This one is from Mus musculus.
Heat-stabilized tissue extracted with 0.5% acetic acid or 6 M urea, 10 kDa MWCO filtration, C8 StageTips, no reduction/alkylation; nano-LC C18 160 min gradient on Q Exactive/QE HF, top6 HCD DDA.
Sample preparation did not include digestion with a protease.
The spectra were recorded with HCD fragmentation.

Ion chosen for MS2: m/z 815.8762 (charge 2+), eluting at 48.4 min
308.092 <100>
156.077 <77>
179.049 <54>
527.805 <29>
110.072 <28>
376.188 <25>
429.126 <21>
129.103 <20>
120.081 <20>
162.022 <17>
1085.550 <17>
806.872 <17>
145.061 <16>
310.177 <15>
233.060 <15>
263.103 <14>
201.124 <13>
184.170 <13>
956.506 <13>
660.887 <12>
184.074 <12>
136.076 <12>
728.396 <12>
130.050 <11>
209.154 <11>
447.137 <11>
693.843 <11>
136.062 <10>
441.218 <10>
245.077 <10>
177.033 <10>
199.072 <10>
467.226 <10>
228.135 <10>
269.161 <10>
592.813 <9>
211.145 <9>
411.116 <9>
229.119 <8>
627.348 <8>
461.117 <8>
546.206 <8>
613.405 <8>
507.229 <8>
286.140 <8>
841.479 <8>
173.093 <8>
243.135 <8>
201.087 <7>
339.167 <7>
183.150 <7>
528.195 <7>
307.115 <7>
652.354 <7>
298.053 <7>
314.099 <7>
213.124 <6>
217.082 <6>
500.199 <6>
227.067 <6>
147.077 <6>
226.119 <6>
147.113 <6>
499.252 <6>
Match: EDSDVEDLTKETLH
ID confidence: confident, 99%
Matched intensity: 32%; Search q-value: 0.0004; Precursor neutral mass: 1629.738 Da; Order not shown by the fragments: E1-D2, S3-D4, E11-T12
Peak assignments: y1 156.077, y2 269.161, y4 499.252, y5 627.348, y6 728.396, y7 841.479, y8 956.506, y9 1085.550, y10++ 592.813, y12++ 693.843, b2 245.077, b4 447.137, b5 546.206, b2-H2O 227.067, b3-H2O 314.099, b4-H2O 429.126, b5-H2O 528.195, a2 217.082, p-H2O++ 806.872, immonium H 110.072